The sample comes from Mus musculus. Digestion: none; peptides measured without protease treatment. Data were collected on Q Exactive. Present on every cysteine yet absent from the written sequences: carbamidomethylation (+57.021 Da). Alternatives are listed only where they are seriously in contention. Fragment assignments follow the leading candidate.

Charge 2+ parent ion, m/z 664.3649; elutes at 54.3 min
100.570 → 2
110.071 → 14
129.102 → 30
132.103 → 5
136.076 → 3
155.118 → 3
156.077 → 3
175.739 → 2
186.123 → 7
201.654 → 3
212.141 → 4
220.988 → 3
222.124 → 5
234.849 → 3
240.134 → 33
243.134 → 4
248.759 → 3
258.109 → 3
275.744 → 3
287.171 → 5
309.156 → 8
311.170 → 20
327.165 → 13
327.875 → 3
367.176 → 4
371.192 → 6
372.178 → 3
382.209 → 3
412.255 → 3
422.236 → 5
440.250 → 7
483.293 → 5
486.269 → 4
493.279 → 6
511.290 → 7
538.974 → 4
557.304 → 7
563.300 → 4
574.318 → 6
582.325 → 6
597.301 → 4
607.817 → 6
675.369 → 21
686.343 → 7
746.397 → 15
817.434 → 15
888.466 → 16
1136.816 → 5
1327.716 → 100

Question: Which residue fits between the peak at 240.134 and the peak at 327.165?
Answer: A difference of 87.031 is observed; it matches serine (S), residue mass 87.032.

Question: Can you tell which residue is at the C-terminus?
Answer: Leucine or isoleucine, L/I.

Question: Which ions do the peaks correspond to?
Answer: y1 +L = 132.103 | y5 = 574.318 | y6 +T = 675.369 | y7 +A = 746.397 | y8 +A = 817.434 | y9 +A = 888.466 | b2 +(-17.03)-QK = 240.134 | b3 +S = 327.165 | b4 +L = 440.250 | b5 +A = 511.290 | b6 +A = 582.325 | y2-H2O = 243.134 | y3-H2O = 371.192 | y3-NH3 = 372.178 | y5-NH3 = 557.304 | b2-H2O = 222.124 | b3-H2O = 309.156 | b4-H2O = 422.236 | b5-H2O = 493.279 | a2 = 212.141 | a4 = 412.255 | a5 = 483.293 | prec = 1327.716 | internal-GK = 186.123 | internal-QE = 258.109 | internal-TGK = 287.171

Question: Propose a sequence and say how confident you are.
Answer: (-17.03)-QKSLAAATGKQEL
Match probability: 0.99

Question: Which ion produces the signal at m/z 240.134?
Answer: The peak at m/z 240.134 is the ion b2, which here means the first 2 residues (QK), charge 1+.

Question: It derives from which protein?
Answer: Somatostatin (Sst, P60041), residues 36 to 48.

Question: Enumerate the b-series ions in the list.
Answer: b2, b3, b4, b5 and b6.